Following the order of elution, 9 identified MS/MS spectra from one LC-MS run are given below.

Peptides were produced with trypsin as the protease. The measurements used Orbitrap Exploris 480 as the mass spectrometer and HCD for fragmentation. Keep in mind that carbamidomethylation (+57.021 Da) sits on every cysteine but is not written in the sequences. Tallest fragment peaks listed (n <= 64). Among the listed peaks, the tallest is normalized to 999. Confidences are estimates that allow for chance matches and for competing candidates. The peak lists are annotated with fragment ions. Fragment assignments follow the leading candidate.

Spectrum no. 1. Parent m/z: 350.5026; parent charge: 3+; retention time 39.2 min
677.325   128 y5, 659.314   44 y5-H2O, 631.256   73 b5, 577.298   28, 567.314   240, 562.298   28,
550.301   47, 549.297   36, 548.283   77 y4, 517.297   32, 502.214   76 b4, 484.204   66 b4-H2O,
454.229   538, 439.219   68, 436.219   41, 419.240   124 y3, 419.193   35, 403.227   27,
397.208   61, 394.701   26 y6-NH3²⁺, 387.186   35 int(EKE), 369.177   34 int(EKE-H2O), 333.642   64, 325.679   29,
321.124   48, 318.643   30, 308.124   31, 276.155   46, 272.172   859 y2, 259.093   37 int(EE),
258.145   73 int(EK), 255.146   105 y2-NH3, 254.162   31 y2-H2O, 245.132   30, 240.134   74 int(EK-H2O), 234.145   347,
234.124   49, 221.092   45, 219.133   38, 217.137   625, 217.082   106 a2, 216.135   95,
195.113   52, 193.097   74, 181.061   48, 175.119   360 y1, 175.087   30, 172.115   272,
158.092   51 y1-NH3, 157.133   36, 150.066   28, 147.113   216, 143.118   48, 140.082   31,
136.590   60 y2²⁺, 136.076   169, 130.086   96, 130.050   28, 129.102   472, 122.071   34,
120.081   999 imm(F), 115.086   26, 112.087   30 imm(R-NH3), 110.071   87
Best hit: DEKEEFPR (prob. 0.99)
Chemical formula: C45H68N12O17 | Bond coverage: 5 of 7 | Neutral mass: 1048.486 Da

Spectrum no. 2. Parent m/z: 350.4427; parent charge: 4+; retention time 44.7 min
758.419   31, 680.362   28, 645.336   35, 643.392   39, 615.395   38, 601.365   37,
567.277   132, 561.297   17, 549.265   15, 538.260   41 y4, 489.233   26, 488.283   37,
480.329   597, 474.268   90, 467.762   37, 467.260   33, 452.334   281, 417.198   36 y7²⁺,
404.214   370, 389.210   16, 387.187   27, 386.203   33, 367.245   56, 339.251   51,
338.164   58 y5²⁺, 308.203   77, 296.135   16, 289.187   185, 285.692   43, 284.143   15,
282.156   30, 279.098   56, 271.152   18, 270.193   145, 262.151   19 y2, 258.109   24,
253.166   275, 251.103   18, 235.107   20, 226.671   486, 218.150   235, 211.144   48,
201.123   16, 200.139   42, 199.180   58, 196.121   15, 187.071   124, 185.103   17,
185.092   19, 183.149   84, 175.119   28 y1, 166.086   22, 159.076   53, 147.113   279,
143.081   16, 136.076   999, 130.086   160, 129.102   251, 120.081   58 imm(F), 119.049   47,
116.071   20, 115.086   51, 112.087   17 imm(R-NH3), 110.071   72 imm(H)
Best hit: NKPILSAHFESR (prob. 0.90)
Chemical formula: C62H99N19O18 | Bond coverage: 5 of 11 | Neutral mass: 1397.742 Da

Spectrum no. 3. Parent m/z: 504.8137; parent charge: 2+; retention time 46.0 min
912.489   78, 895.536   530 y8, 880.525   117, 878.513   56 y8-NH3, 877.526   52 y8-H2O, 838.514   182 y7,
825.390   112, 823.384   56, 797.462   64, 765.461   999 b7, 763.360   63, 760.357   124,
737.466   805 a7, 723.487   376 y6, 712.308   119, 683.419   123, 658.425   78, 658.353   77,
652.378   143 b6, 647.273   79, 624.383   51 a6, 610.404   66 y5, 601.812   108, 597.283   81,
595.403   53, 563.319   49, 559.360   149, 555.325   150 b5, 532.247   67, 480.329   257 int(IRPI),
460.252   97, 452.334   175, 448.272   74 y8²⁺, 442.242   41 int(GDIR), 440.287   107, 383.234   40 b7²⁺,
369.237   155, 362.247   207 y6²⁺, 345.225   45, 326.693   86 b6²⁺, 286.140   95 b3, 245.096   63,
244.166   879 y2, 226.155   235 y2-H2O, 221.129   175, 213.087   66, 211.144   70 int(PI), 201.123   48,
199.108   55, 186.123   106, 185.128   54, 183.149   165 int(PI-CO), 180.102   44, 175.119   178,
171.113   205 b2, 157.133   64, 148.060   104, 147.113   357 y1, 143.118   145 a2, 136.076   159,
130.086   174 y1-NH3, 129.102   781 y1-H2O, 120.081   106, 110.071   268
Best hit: LGDIRPIPK (prob. 0.99)
Chemical formula: C46H81N13O12 | Bond coverage: 8 of 8 | Neutral mass: 1007.613 Da

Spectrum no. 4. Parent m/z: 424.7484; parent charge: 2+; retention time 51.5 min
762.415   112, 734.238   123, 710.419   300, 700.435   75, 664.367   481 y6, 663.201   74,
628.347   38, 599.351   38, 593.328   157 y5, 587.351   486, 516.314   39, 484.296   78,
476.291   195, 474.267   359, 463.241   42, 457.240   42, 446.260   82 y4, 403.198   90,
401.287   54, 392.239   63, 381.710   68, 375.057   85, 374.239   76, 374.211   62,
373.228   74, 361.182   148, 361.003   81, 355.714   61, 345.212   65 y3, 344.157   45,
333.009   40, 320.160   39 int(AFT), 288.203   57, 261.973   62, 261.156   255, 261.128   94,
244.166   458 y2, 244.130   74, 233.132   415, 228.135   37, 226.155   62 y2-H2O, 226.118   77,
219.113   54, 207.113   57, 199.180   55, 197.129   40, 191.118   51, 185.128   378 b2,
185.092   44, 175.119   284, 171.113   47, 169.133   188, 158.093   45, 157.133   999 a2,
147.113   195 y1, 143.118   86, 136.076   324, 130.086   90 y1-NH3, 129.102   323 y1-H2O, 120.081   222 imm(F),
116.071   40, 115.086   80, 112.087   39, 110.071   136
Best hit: ALAFTTPK (prob. 0.99)
Chemical formula: C40H65N9O11 | Bond coverage: 6 of 7 | Neutral mass: 847.482 Da
Likely also present: M(ox)IIIGER [z=2] - 175.12: y1, 261.13: b2, 361.18: y3, 374.21: b3, 474.27: y4, 587.35: y5, 700.44: y6

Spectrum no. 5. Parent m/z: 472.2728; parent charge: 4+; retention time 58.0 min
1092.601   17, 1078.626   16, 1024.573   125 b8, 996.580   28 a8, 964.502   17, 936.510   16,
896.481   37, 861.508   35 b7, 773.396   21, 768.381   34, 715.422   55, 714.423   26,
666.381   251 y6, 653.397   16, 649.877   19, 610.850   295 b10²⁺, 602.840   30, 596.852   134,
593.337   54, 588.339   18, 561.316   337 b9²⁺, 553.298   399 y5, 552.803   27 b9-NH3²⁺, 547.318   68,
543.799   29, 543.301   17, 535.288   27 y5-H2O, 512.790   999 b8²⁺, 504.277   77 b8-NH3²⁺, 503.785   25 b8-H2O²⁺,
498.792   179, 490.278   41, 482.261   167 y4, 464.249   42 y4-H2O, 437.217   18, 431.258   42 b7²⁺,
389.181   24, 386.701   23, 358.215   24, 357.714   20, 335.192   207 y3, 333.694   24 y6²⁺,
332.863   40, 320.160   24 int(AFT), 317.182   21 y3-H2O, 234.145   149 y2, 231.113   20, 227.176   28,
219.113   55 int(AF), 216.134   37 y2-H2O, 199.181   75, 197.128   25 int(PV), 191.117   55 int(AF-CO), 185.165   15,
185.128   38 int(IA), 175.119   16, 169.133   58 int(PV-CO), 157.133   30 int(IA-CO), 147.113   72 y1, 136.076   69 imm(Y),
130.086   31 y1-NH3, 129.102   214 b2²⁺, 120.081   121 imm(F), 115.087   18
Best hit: KKFRPFGYPVIAFTSK (prob. 0.99)
Chemical formula: C93H140N22O20 | Bond coverage: 10 of 15 | Neutral mass: 1885.062 Da

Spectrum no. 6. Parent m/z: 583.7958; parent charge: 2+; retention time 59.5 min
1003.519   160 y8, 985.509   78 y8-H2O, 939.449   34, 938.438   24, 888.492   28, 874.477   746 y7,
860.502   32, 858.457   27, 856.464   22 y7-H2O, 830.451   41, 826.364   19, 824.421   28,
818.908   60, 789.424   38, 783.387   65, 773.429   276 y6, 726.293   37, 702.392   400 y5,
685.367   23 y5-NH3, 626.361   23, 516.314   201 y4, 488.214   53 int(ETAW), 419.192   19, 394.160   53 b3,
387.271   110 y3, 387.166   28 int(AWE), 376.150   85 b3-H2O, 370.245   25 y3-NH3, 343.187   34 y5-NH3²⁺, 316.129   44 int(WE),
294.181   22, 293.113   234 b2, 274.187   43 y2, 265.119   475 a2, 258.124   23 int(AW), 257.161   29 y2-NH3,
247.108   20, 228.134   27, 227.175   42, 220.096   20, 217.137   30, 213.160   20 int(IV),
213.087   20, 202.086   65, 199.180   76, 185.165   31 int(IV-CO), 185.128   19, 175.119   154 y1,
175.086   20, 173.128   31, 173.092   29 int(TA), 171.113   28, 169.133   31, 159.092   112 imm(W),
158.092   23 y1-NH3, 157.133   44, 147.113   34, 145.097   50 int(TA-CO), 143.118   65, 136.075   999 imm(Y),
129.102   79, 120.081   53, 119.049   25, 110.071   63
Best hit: YETAWEIVR (prob. 0.99)
Chemical formula: C54H79N13O16 | Bond coverage: 8 of 8 | Neutral mass: 1165.577 Da

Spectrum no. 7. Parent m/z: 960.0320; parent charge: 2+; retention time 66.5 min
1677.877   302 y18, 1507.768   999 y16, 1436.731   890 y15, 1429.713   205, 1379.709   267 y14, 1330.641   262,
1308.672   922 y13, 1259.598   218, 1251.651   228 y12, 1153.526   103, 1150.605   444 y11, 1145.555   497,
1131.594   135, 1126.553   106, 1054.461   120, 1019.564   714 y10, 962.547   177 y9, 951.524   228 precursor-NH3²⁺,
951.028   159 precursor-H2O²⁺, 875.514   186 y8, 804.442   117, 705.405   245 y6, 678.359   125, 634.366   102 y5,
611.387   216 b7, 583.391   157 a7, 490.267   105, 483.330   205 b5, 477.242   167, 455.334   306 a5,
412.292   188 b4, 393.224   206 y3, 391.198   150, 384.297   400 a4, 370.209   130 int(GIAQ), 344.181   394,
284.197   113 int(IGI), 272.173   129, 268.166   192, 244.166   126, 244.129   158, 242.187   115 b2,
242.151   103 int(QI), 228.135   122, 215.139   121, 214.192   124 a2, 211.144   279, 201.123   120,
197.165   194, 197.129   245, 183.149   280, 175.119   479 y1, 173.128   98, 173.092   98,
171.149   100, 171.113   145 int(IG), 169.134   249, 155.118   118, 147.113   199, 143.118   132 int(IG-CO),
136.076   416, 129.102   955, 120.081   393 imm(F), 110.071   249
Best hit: KIGIAGAGTMGSGIAQIFAR (prob. 0.99)
Chemical formula: C84H143N25O24S | Bond coverage: 14 of 19 | Neutral mass: 1918.049 Da
Likely also present: TAAFVVANPEDTGIFNPR [z=2] - 173.09: b2, 244.13: b3, 272.17: y2, 391.20: b4, 490.27: b5, 804.44: y7, 1145.56: y10, 1259.60: y11, 1330.64: y12, 1429.71: y13

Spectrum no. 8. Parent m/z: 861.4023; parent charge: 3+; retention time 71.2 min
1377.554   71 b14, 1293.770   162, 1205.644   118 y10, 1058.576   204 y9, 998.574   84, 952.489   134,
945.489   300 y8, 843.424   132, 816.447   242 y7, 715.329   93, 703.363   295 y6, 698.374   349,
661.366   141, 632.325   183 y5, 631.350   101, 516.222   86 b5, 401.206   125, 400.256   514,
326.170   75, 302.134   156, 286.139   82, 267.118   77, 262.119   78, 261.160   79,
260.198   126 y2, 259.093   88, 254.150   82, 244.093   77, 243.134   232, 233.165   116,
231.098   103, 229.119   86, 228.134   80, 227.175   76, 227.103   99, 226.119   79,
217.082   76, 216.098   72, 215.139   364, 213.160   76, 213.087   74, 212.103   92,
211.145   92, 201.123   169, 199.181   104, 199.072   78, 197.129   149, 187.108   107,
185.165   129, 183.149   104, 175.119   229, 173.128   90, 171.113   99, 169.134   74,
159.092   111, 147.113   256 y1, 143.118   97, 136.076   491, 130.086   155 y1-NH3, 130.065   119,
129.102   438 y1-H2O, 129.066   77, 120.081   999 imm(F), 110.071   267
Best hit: MAANQAGTSESEEAFLELANEELK (prob. 0.90)
Chemical formula: C108H172N28O43S | Bond coverage: 9 of 23 | Neutral mass: 2581.185 Da

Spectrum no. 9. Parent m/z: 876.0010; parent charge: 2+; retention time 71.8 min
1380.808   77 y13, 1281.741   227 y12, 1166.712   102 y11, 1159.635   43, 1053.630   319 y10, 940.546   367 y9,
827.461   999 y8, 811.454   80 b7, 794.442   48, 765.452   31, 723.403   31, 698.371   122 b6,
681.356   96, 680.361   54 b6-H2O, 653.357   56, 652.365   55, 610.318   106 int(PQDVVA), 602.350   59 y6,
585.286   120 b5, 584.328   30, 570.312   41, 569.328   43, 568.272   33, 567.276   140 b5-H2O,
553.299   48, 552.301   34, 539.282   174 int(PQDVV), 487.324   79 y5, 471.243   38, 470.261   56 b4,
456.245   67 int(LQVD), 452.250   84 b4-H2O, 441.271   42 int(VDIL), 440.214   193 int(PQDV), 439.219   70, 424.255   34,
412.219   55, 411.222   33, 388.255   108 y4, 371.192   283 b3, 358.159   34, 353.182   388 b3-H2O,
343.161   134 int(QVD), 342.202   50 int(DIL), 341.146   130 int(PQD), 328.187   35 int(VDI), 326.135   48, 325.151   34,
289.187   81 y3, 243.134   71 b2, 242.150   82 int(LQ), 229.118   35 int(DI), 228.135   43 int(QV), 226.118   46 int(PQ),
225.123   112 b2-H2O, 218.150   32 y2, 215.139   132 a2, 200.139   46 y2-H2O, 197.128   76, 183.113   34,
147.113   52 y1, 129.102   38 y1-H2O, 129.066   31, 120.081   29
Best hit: ELQVDILLPQDVVAAK (prob. 0.99)
Chemical formula: C79H135N19O25 | Bond coverage: 13 of 15 | Neutral mass: 1749.987 Da